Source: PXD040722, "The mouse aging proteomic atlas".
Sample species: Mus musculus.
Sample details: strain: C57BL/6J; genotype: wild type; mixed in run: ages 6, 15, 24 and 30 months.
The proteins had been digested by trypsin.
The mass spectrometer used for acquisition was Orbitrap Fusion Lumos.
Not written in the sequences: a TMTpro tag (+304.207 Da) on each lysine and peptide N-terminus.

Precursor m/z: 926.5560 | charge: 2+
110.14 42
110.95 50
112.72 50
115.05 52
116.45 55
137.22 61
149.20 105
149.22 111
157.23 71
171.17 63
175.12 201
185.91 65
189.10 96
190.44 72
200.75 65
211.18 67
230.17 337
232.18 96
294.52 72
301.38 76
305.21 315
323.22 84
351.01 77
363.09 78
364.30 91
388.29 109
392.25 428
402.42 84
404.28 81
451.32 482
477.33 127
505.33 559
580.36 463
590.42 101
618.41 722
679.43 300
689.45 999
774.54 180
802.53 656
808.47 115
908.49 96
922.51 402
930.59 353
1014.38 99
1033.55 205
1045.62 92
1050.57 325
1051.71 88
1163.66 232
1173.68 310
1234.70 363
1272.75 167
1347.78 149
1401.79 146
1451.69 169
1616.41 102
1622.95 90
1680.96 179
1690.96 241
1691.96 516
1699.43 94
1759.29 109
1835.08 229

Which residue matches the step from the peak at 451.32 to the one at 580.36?
That is a gap of 129.04, so it matches glutamate (E) (residue mass 129.04).

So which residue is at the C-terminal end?
Lysine [K].

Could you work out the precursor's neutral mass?
1851.097 Da; that is (m/z − 1.00728) times 2.

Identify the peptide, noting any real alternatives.
SILAIQNEVEK, 0.99

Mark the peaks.
- 451.32: y(1)+
- 580.36: y(2)+
- 679.43: y(3)+
- 808.47: y(4)+
- 922.51: y(5)+
- 1050.57: y(6)+
- 1163.66: y(7)+
- 1234.70: y(8)+
- 1347.78: y(9)+
- 392.25: b(1)+
- 505.33: b(2)+
- 618.41: b(3)+
- 689.45: b(4)+
- 802.53: b(5)+
- 930.59: b(6)+
- 1173.68: b(8)+
- 1272.75: b(9)+
- 1401.79: b(10)+
- 1033.55: y(6)-NH3+
- 477.33: a(2)+
- 590.42: a(3)+
- 774.54: a(5)+
- 305.21: cleaved tag

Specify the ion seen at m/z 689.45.
Identity of m/z 689.45: b(4)+ - the first 4 residues (SILA), charge 1+.

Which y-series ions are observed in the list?
y1, y2, y3, y4, y5, y6, y7, y8 and y9.

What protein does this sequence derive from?
Alpha-actinin-2 (Actn2, Q9JI91), residues 574 to 584.